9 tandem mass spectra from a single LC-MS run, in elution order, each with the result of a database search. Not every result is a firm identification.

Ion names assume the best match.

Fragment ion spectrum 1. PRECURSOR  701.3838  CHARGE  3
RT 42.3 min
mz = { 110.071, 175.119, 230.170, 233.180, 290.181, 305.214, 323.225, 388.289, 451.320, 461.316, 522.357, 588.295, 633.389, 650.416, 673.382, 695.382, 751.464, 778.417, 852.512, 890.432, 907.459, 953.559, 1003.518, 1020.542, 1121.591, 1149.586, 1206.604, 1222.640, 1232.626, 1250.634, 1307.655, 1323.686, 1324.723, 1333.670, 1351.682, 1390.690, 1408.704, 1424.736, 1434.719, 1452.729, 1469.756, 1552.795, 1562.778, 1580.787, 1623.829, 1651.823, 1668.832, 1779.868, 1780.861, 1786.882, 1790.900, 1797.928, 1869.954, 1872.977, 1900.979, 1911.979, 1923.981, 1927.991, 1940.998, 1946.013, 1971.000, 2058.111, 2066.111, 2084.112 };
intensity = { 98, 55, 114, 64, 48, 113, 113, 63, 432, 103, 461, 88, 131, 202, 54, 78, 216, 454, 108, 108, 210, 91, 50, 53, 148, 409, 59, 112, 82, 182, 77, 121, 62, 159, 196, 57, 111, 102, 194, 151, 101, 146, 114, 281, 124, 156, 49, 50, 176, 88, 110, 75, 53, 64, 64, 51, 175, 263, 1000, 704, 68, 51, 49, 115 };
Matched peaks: y1 +K[TMTpro] = 451.32, y2 +A = 522.36, y3 +Q = 650.42, y4 +T = 751.46, y5 +T = 852.51, y6 +T = 953.56, y9 +ELE = 1324.72, b1 +[TMTpro]-R = 461.32, b3 +W[Oxidation]D = 778.42, b4 +E = 907.46, b5 +L = 1020.54, b6 +E = 1149.59, b7 +T = 1250.63, b8 +T = 1351.68, b9 +T = 1452.73, b10 +Q = 1580.79, b11 +A = 1651.82, y3-NH3 = 633.39, y11-H2O = 1623.83, b4-NH3 = 890.43, b5-NH3 = 1003.52, b7-H2O = 1232.63, b8-H2O = 1333.67, b9-H2O = 1434.72, b10-H2O = 1562.78, a6 = 1121.59, a7 = 1222.64, a8 = 1323.69, a9 = 1424.74, a10 = 1552.80, precursor-H2O 3+ = 695.38, whole tag = 305.21
Possible identities:
#1 [TMTpro]-RW[Oxidation]DELETTTQAK[TMTpro] 0.75

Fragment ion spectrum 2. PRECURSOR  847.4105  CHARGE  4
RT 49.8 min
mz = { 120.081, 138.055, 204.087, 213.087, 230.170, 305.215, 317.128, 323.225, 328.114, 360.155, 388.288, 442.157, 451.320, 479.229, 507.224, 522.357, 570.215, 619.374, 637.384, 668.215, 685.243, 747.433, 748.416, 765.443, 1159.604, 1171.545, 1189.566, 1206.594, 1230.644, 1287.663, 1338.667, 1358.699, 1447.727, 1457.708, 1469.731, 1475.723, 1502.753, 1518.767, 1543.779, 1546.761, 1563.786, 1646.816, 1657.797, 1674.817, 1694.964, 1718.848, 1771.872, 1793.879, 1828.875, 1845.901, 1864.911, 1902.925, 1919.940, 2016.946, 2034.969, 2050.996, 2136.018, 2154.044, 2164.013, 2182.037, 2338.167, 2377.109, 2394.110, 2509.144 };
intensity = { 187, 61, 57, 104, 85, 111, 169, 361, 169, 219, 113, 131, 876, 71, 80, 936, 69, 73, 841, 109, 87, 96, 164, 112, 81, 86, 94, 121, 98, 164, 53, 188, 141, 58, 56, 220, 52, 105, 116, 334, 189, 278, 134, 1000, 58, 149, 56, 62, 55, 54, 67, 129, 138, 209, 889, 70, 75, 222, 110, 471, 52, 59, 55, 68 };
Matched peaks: y1 +K[TMTpro] = 451.32, y2 +A = 522.36, y3 +N[Deamidated] = 637.38, y4 +Q = 765.44, y8 = 1206.59, b11 = 1338.67, b12 +H = 1475.72, b13 +A = 1546.76, b14 +Q = 1674.82, b15 +P = 1771.87, y3-H2O = 619.37, y4-H2O = 747.43, y4-NH3 = 748.42, y8-NH3 = 1189.57, b12-H2O = 1457.71, b14-NH3 = 1657.80, b17-NH3 = 2016.95, b18-NH3 = 2164.01, a12 = 1447.73, a13 = 1518.77, a14 = 1646.82, internal-PD = 213.09, internal-PDD = 328.11, internal-PFD = 360.16, internal-PDDN = 442.16, internal-PFDF = 507.22, internal-PDDNQ = 570.22, internal-PDDNQN[Deamidated] = 685.24, imm. F = 120.08, whole tag = 305.22
Possible identities:
#1 [TMTpro]-MGQAGSTISNSHAQPFDFPDDNQN[Deamidated]AK[TMTpro] 0.90

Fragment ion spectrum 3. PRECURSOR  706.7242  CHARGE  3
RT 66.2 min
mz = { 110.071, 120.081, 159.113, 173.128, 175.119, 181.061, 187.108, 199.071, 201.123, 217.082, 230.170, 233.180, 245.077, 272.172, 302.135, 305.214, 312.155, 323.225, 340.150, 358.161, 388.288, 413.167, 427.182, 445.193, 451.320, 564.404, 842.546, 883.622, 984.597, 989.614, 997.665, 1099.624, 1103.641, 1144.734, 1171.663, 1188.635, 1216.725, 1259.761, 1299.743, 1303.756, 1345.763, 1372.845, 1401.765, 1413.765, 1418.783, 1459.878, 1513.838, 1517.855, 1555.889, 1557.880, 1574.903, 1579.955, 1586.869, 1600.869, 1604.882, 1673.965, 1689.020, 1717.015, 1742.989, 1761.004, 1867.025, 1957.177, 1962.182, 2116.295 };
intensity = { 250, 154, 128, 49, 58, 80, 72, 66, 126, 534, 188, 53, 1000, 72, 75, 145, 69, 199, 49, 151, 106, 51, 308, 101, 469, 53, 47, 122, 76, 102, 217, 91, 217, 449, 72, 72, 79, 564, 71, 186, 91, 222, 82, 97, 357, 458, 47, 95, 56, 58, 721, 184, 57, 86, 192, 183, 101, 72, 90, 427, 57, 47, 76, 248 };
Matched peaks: y1 +K[TMTpro] = 451.32, y2 +K[TMTpro] = 883.62, y3 +N = 997.67, y4 +F = 1144.73, y5 +D = 1259.76, y6 +L = 1372.85, y7 +S = 1459.88, y8 +D = 1574.90, y9 +V = 1673.97, y10 +S = 1761.00, b2 +DE = 245.08, b3 +I = 358.16, b4 +S = 445.19, y8-NH3 = 1557.88, y10-H2O = 1742.99, b3-H2O = 340.15, b4-H2O = 427.18, a2 = 217.08, internal-SV-CO = 159.11, internal-IS-CO = 173.13, internal-SV = 187.11, internal-IS = 201.12, internal-SVD = 302.14, imm. F = 120.08, whole tag = 305.21
Possible identities:
#1 DEISVDSLDFNK[TMTpro]K[TMTpro] 0.99

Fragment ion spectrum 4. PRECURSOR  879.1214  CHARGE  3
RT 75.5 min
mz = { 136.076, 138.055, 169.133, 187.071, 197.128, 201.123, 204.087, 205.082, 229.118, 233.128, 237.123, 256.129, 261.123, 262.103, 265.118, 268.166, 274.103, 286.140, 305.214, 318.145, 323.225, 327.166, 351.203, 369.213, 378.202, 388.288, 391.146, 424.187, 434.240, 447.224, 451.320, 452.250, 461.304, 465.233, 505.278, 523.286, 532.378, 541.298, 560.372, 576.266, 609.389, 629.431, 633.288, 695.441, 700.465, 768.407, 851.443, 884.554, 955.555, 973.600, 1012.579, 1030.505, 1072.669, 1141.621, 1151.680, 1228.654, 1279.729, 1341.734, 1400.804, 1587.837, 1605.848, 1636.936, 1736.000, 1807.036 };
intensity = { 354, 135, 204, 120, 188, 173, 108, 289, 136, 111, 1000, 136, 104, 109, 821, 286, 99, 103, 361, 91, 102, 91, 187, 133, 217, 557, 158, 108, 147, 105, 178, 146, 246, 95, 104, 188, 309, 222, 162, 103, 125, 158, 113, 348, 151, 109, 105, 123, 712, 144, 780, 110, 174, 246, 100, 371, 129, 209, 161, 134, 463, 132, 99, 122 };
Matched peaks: y2 +AD = 205.08, y3 +G = 262.10, y4 +E = 391.15, y11 = 1030.51, b2 +TY = 265.12, b3 +L = 378.20, b4 +S = 465.23, b11 = 1605.85, y2-H2O = 187.07, b4-H2O = 447.22, b5-H2O = 576.27, b6-H2O = 633.29, b11-H2O = 1587.84, a2 = 237.12, internal-PVA = 268.17, internal-SEG = 274.10, internal-VEG = 286.14, internal-GPY = 318.15, internal-PVAT = 369.21, internal-PYY = 424.19, internal-PVATTA = 541.30, internal-VK[TMTpro]P = 629.43, internal-YVK[TMTpro] = 695.44, internal-K[TMTpro]PVA = 700.47, internal-PYYVK[TMTpro] = 955.56, imm. Y = 136.08, whole tag = 305.21
Possible identities:
#1 TYLSEGPYYVK[TMTpro]PVATTAVEGAD 0.90

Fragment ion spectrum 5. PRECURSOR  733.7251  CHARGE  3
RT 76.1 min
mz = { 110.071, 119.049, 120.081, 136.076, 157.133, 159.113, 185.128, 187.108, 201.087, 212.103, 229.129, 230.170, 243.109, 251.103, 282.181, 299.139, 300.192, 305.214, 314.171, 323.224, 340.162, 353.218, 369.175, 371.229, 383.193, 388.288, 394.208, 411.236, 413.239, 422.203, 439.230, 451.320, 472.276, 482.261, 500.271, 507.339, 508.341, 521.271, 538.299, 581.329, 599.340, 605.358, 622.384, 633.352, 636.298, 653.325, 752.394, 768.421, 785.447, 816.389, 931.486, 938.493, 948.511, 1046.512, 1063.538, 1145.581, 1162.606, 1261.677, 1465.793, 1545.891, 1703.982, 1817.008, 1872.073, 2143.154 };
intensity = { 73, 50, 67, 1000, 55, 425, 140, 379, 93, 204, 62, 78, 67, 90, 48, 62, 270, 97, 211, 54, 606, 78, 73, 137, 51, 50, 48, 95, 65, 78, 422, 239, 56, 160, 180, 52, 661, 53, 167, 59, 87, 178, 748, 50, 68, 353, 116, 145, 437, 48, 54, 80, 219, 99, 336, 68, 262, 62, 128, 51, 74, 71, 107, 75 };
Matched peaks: y1 +K[TMTpro] = 451.32, y2 +G = 508.34, y3 +N = 622.38, y4 +Y = 785.45, y5 +Y = 948.51, y6 +D = 1063.54, y7 +V = 1162.61, y8 +V = 1261.68, y10 2+ +NQ = 752.39, b2 +SV = 187.11, b3 +L = 300.19, b4 +A = 371.23, b5 +E = 500.27, b6 +V = 599.34, b9 +PNQ = 938.49, y3-NH3 = 605.36, y4-NH3 = 768.42, y5-NH3 = 931.49, y6-NH3 = 1046.51, y7-NH3 = 1145.58, b3-H2O = 282.18, b4-H2O = 353.22, b5-H2O = 482.26, b6-H2O = 581.33, a2 = 159.11, a5 = 472.28, internal-LA-CO = 157.13, internal-LA = 185.13, internal-AE = 201.09, internal-PN = 212.10, internal-NQ = 243.11, internal-LAE = 314.17, internal-PNQ = 340.16, internal-VLAE = 413.24, internal-VPNQ = 439.23, internal-PNQVV = 538.30, internal-PNQVVD = 653.33, imm. Y = 136.08, whole tag = 305.21
Possible identities:
#1 SVLAEVPNQVVDYYNGK[TMTpro] 0.99

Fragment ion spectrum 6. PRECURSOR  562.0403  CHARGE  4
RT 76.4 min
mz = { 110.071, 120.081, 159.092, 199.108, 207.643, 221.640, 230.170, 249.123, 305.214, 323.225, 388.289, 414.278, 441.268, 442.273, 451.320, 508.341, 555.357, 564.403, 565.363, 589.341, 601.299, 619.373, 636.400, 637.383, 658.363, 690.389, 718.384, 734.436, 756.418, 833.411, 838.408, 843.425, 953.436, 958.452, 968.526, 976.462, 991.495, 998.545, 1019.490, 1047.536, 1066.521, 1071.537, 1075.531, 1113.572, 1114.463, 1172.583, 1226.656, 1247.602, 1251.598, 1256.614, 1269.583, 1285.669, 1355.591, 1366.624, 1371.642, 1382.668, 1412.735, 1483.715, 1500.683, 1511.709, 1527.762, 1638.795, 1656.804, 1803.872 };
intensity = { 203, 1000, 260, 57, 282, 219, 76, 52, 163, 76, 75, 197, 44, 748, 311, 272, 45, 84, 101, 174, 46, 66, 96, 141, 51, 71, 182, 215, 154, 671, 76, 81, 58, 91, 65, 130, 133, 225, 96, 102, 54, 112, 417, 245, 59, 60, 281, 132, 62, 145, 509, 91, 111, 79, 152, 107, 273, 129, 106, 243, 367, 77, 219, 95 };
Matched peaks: y1 +K[TMTpro] = 451.32, y2 +G = 508.34, y3 +E = 637.38, y4 +P = 734.44, y7 +D[Cation:Na]LE = 1113.57, y8 +I = 1226.66, y9 +W = 1412.74, y10 +D = 1527.76, y11 +E = 1656.80, y12 +F = 1803.87, b1 +[TMTpro]-H = 442.27, b1 2+ = 221.64, b2 +F = 589.34, b3 +E = 718.38, b4 +D = 833.41, b5 +W = 1019.49, b7 +ID[Cation:Na] = 1269.58, b8 +L = 1382.67, b9 +E = 1511.71, y3-H2O = 619.37, y11-H2O = 1638.80, a1 = 414.28, a3 = 690.39, a5 = 991.50, a9 = 1483.72, imm. H = 110.07, imm. F = 120.08, imm. W = 159.09, whole tag = 305.21
Possible identities:
#1 [TMTpro]-HFEDWIDLEPEGK[TMTpro], carrying a sodium ion in place of a proton (+21.982 Da) at an undetermined site 0.90

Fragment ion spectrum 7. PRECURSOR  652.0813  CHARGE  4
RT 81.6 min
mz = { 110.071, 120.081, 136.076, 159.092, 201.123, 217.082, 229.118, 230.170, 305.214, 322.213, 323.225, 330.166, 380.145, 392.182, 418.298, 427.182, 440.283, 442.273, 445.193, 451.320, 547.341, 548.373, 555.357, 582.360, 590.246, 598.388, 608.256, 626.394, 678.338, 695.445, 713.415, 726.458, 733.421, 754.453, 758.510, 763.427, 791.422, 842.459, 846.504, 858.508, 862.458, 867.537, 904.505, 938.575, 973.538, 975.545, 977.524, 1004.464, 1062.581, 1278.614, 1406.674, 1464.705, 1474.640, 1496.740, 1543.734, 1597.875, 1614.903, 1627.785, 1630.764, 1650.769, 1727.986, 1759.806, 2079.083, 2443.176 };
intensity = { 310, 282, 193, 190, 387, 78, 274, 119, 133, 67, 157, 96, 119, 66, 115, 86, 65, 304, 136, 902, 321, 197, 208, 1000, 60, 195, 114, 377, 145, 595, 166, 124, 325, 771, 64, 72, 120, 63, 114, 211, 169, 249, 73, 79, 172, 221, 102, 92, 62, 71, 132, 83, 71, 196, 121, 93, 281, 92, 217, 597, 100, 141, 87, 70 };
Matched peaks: y1 +K[TMTpro] = 451.32, y2 +F = 598.39, y3 +D = 713.42, y4 +E = 842.46, y8 = 1278.61, y9 +Q = 1406.67, y10 +H = 1543.73, y11 +S = 1630.76, y12 +E = 1759.81, b1 +[TMTpro]-I = 418.30, b2 +E = 547.34, b3 +W = 733.42, b4 +L = 846.50, b5 +E = 975.55, b6 +S = 1062.58, b9 +HQD[Cation:Na] = 1464.71, b11 +AD = 1650.77, b14 2+ +IED = 1004.46, internal-LES = 330.17, imm. H = 110.07, imm. F = 120.08, imm. W = 159.09, whole tag = 305.21
Possible identities:
#1 [TMTpro]-IEWLESHQDADIEDFK[TMTpro] with a sodium ion in place of a proton (+21.982 Da); the site is not settled 0.90

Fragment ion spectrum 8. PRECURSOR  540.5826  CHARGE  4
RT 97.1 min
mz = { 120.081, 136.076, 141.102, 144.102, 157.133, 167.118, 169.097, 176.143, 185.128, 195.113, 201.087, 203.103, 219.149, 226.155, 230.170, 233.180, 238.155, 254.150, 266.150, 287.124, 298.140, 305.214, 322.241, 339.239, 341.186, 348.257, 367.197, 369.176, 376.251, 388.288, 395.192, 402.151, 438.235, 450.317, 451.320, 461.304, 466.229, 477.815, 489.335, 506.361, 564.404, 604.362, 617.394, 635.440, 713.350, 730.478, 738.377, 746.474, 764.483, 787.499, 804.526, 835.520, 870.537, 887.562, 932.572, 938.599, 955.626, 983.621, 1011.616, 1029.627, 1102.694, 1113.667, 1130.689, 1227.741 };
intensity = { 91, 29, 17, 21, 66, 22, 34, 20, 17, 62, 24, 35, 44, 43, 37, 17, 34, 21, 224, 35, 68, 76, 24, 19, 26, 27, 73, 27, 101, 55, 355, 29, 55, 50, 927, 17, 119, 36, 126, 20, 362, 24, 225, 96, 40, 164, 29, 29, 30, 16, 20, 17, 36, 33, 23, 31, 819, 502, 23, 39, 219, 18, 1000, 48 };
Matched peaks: y1 +K[TMTpro] = 451.32, y2 +L = 564.40, y3 +A = 635.44, y4 +E = 764.48, y5 +A = 835.52, y6 +P = 932.57, y7 +P = 1029.63, b1 +[TMTpro]-A = 376.25, b2 +L = 489.34, b3 +Q = 617.39, b4 +L = 730.48, b5 +G = 787.50, b6 +T[Dehydrated] = 870.54, b7 +L = 983.62, b8 +F = 1130.69, b9 +P = 1227.74, y4-H2O = 746.47, y7-H2O = 1011.62, b8-NH3 = 1113.67, a1 = 348.26, a7 = 955.63, a8 = 1102.69, internal-PA-CO = 141.10, internal-AL-CO = 157.13, internal-PP-CO = 167.12, internal-PA = 169.10, internal-AL = 185.13, internal-PP = 195.11, internal-AE = 201.09, internal-LGT[Dehydrated] = 254.15, internal-PPA = 266.15, internal-PAE = 298.14, internal-PAEA = 369.18, internal-PPAE = 395.19, internal-PPAEA = 466.23, imm. F = 120.08, whole tag = 305.21
Possible identities:
#1 [TMTpro]-ALQLGT[Dehydrated]LFPPAEALK[TMTpro] 0.85

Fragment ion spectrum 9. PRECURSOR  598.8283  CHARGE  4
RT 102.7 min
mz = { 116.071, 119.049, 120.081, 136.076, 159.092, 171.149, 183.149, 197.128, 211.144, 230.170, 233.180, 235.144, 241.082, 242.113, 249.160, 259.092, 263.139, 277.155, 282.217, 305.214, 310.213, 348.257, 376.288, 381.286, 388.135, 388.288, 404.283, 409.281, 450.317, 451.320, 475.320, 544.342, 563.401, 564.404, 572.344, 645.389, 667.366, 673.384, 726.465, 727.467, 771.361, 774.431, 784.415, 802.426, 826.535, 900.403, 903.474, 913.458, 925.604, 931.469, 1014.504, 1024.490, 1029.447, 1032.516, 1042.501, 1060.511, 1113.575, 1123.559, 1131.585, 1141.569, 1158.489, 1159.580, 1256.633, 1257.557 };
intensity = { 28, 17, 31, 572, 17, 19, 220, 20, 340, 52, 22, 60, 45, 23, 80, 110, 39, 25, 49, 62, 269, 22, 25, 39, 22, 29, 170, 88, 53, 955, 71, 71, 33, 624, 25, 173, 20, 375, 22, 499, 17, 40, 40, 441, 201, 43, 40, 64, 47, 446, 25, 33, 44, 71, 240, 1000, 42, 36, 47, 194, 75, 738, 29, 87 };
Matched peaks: y1 +K[TMTpro] = 451.32, y2 +L = 564.40, y3 +Y = 727.47, y4 +V = 826.54, y5 +V = 925.60, b1 +[TMTpro]-V = 404.28, b2 +A = 475.32, b4 +S[Phospho]E = 771.36, b5 +E = 900.40, b6 +E = 1029.45, b7 +E = 1158.49, b8 +V = 1257.56, b3-H3PO4 = 544.34, b4-H3PO4 = 673.38, b5-H3PO4 = 802.43, b6-H3PO4 = 931.47, b7-H3PO4 = 1060.51, b8-H3PO4 = 1159.58, b9-H3PO4 = 1256.63, a1 = 376.29, internal-PL-CO = 183.15, internal-VP = 197.13, internal-PL = 211.14, internal-VY-CO = 235.14, internal-EE-H2O = 241.08, internal-YL-CO = 249.16, internal-EE = 259.09, internal-VY = 263.14, internal-YL = 277.16, internal-VPL = 310.21, internal-EEE = 388.14, internal-VPLV = 409.28, internal-PLVVY = 572.34, imm. Y = 136.08, whole tag = 305.21
Possible identities:
#1 [TMTpro]-VAS[Phospho]EEEEVPLVVYLK[TMTpro] 0.99

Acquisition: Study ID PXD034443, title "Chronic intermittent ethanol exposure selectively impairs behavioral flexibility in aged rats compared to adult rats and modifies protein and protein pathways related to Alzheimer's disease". Biological source: Rattus norvegicus. Sample details: material: hippocampus; time: young adult (8 weeks old at start); tmt mix: ethanol gavage and water gavage rats; fraction: 19. Enzyme used for proteolysis: trypsin. The instrument used was Q Exactive HF.